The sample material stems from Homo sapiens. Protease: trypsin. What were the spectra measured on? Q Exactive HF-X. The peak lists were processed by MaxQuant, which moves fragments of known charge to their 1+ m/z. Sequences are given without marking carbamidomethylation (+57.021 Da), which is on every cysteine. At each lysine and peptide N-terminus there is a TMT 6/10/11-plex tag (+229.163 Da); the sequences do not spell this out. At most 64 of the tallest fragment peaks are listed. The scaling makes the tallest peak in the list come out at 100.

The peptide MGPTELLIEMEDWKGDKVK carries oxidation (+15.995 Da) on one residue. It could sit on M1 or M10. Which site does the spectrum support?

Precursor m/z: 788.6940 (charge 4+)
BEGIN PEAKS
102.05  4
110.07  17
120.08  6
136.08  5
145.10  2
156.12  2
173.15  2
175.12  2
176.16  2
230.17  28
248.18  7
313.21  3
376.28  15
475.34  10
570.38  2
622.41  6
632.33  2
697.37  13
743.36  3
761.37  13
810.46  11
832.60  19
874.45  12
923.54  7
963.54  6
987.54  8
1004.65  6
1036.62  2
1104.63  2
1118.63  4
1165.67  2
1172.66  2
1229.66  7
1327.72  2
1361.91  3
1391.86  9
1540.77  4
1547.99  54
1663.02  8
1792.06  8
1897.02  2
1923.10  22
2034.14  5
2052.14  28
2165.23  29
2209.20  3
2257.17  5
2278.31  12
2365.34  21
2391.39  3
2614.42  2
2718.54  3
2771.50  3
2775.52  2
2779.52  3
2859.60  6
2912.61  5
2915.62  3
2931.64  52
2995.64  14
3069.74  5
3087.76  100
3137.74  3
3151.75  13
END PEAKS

The site is M1: M(ox)GPTELLIEMEDWKGDKVK. There is a fit between y10 at 1923.10, y11 at 2052.14 and y12 at 2165.23 and M1, and none between y10 at 1923.10, y11 at 2052.14 and y12 at 2165.23 and M10.

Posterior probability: 99%
Peaks accounted for:
mz,ion
376.28,y1 +K
475.34,y2 +V
832.60,y3 +K
1004.65,y5 +GD
1361.91,y6 +K
1547.99,y7 +W
1663.02,y8 +D
1792.06,y9 +E
1923.10,y10 +M
2052.14,y11 +E
2165.23,y12 +I
2278.31,y13 +L
2391.39,y14 +L
2718.54,y17 +PTE
632.33,b4
761.37,b5 +E
874.45,b6 +L
987.54,b7 +L
1229.66,b9 +IE
2034.14,y11-H2O
697.37,b5-CH4SO
743.36,b5-H2O
810.46,b6-CH4SO
923.54,b7-CH4SO
1036.62,b8-CH4SO
1165.67,b9-CH4SO
1540.77,b12-CH4SO
3151.75,parent
102.05,immonium E
230.17,cleaved tag